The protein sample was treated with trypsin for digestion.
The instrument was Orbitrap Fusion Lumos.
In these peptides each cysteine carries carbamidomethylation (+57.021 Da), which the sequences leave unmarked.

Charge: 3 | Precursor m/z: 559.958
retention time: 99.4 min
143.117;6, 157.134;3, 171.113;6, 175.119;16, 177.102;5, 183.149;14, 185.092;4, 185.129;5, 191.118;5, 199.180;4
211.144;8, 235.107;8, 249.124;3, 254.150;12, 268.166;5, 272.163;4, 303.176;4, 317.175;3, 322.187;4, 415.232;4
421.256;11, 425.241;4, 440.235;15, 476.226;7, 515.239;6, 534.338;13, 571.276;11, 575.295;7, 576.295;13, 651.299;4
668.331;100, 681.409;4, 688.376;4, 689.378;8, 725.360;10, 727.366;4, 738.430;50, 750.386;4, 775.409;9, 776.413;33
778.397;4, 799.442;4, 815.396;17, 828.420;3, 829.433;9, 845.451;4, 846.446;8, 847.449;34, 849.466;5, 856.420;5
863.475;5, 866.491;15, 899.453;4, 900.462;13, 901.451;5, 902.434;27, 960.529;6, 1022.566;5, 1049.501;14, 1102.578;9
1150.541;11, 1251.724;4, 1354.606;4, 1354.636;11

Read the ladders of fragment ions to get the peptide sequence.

The precursor appears at m/z 559.958 with charge 3+; its neutral mass is 1676.852 Da.

y series from the C-terminal end, starting value H2O + H+ (19.018):
y1 175.119: +156.101 = R
y2 303.176: +128.057 = Q
y3 440.235: +137.059 = H
y4 571.276: +131.041 = M
y5 668.331: +97.055 = P
y6 815.396: +147.065 = F
y7 902.434: +87.038 = S
y8 1049.501: +147.067 = F
y9 1150.541: +101.040 = T
y11 1354.636: +204.095 = perhaps F + G (order unknown)
From the final y ion to the full peptide (MH+): 323.22 = an unassigned stretch

b-ion ladder, read starting at the N-terminus, from a single proton (1.007):
b2 211.144: +210.137 = perhaps L/I + P (order unknown)
b 863.475: +652.331 = an unassigned stretch

Between the cleavages of b 211.144 and y 1354.636, by the precursor mass: 113.09 = L/I

Combined: <gap 210.137>L<gap 204.095>TFSFPMHQR. These steps give only the mass of each gap. I and L are not distinguished.

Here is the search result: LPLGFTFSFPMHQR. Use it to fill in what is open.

210.137 Da is LP, whose residues add up to 210.137.
204.095 Da is GF, whose residues add up to 204.090.
Calculated mass 1676.850 Da; observed 1676.852 Da.

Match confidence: very high
Annotated peaks:
175.119	y(1)
303.176	y(2)
440.235	y(3)
571.276	y(4)
668.331	y(5)
815.396	y(6)
902.434	y(7)
1049.501	y(8)
1150.541	y(9)
1354.636	y(11)
211.144	b(2)
863.475	b(8)
651.299	y(5)-17
725.360	y(12)-18^2+
845.451	b(8)-18
183.149	a(2)
235.107	int. FS
249.124	int. FT
268.166	int. PLG
415.232	int. PLGF
Probably mixed in: VAEQSPSLQGFLVFR/3 at m/z 559.97, with b(2) 171.113, y(2) 322.187, y(3) 421.256, y(4) 534.338, y(5) 681.409, y(6) 738.430, y(7) 866.491